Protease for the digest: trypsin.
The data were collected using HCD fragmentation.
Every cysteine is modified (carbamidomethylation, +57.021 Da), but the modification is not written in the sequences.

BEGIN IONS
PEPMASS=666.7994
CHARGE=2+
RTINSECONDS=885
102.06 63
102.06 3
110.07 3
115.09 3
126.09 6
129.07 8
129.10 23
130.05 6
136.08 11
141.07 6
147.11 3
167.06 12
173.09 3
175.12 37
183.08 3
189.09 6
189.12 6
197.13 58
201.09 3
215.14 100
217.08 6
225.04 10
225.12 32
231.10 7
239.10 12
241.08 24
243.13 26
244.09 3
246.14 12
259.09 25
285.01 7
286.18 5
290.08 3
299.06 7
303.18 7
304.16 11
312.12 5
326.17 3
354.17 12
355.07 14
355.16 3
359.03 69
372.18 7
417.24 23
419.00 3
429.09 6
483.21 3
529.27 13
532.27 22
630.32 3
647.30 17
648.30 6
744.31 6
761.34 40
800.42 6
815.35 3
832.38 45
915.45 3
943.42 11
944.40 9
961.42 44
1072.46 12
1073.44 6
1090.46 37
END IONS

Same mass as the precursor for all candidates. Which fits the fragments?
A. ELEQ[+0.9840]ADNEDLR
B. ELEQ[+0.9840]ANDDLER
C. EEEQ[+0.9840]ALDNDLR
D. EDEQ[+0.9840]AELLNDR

Candidate B. The counts of b and y ions that match are 8 for A, 11 for B, 2 for C and 1 for D.

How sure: high, 99%
What each peak is:
a1	102.06
internal-Q[+0.9840]A-CO	173.09
y1	175.12
internal-Q[+0.9840]A	201.09
a2	215.14
b2-H2O	225.12
internal-EQ[+0.9840]-CO	231.10
internal-EQ[+0.9840]-H2O	241.08
b2	243.13
internal-EQ[+0.9840]	259.09
y2	304.16
b3-H2O	354.17
b3	372.18
y3	417.24
b4-H2O	483.21
y4	532.27
y5	647.30
y6-NH3	744.31
y6	761.34
y7-NH3	815.35
y7	832.38
y8-H2O	943.42
y8-NH3	944.40
y8	961.42
y9-H2O	1072.46
y9-NH3	1073.44
y9	1090.46